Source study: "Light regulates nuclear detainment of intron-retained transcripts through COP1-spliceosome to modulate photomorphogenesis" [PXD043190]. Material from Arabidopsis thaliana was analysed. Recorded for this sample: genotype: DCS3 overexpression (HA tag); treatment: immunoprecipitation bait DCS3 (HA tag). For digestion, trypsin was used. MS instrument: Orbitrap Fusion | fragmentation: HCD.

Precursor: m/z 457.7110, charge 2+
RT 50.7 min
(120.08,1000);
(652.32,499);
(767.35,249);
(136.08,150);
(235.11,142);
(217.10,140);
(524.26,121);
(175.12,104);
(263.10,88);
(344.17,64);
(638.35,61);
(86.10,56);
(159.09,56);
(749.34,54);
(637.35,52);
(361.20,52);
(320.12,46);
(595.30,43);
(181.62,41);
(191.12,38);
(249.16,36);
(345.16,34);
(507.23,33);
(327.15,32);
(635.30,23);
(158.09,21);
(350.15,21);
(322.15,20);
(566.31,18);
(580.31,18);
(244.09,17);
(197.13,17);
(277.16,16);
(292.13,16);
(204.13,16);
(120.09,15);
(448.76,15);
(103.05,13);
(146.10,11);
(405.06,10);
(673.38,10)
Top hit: FDGAYWR - 99%
Modifications: none
Chemical formula: C44H55N11O11
Calculated monoisotopic mass: 913.4083 Da
Error: -0.9 ppm
Share of listed intensity explained: 81%
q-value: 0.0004
Neutral mass: 913.407 Da
Peak labels:
y1	175.12
y2	361.20
y3	524.26
y4	595.30
y5	652.32
y6	767.35
b2	263.10
b3	320.12
y1-NH3	158.09
y2-NH3	344.17
y3-NH3	507.23
y5-NH3	635.30
y6-H2O	749.34
a2	235.11
a3	292.13
int(DGA)	244.09
int(YW-CO)	322.15
int(YW)	350.15
immonium F	120.08
immonium Y	136.08
immonium W	159.09